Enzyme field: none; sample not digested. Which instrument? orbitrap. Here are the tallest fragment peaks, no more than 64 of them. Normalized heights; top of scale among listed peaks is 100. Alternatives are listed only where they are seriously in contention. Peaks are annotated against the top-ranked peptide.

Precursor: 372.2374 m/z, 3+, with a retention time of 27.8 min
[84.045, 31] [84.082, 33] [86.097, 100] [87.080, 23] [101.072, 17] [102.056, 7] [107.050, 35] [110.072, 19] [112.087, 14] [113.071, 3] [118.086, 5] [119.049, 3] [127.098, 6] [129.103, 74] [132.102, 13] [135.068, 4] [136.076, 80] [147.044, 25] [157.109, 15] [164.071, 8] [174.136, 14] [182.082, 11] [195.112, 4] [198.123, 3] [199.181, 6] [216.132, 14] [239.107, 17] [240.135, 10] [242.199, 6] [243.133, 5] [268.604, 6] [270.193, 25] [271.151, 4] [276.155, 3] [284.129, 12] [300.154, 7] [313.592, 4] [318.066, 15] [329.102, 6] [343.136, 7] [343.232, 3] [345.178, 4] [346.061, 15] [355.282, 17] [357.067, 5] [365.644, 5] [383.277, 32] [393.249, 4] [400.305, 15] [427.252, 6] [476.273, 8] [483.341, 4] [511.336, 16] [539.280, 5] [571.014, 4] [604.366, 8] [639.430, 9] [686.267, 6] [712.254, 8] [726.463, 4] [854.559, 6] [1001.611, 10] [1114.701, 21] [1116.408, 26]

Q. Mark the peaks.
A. 84.045 imm(E-H2O); 84.082 imm(K-NH3); 86.097 imm(L/I); 101.072 imm(Q); 102.056 imm(E); 112.087 imm(R-NH3); 132.102 y1; 242.199 a2; 243.133 y2-H2O; 270.193 b2; 345.178 int(SKE); 355.282 a3; 383.277 b3; 476.273 y4; 483.341 a4; 511.336 b4; 604.366 y5; 639.430 b5; 726.463 b6; 854.559 b7; 1114.701 parent

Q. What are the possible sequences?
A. RLLQKSKEL
Match confidence: confident